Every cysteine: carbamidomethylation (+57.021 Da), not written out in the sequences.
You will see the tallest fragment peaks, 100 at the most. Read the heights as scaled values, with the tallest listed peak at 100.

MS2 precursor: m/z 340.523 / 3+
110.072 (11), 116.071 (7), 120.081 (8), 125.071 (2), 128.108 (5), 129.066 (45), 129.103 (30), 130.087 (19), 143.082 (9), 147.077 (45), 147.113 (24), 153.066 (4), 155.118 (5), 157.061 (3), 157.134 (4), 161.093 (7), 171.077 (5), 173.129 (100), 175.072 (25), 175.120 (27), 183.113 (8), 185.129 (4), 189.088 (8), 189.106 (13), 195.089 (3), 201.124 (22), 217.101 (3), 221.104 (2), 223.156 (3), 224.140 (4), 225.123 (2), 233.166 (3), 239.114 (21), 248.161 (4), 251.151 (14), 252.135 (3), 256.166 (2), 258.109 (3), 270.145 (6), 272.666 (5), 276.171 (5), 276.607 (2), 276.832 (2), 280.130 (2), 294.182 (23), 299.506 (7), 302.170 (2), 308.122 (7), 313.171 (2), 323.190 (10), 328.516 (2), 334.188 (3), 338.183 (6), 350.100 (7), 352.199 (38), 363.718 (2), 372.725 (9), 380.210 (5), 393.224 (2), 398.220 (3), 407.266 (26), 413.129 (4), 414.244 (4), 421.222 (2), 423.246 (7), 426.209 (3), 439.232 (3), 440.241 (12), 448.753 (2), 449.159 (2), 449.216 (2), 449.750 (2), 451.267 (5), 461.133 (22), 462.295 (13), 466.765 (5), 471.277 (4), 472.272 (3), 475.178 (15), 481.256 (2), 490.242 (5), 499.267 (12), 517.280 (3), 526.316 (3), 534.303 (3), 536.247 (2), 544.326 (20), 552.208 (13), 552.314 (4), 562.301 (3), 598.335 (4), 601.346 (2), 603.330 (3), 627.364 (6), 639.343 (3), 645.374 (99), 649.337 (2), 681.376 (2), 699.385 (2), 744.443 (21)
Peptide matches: {"SSTVTHLFK": 0.99}
Chemical formula: C46H74N12O14
Calculated mass: 1018.5447 Da
Explained intensity: 48%
Precursor neutral mass: 1018.547 Da
Fragment matches: 147.113 -> y1, 294.182 -> y2, 407.266 -> y3, 544.326 -> y4, 272.666 -> y4(2+), 645.374 -> y5, 323.190 -> y5(2+), 744.443 -> y6, 372.725 -> y6(2+), 423.246 -> y7(2+), 466.765 -> y8(2+), 175.072 -> b2, 129.103 -> y1-18, 130.087 -> y1-17, 276.171 -> y2-18, 526.316 -> y4-18, 627.364 -> y5-18, 363.718 -> y6-18(2+), 414.244 -> y7-18(2+), 157.061 -> b2-18, 258.109 -> b3-18, 147.077 -> a2, 302.170 -> int(TVT), 334.188 -> int(THL-18), 338.183 -> int(VTH), 352.199 -> int(THL), 398.220 -> int(HLF), 439.232 -> int(TVTH), 451.267 -> int(VTHL), 499.267 -> int(THLF), 110.072 -> imm. H, 120.081 -> imm. F

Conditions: Sampled organism(s): Homo sapiens. Fragmented by HCD.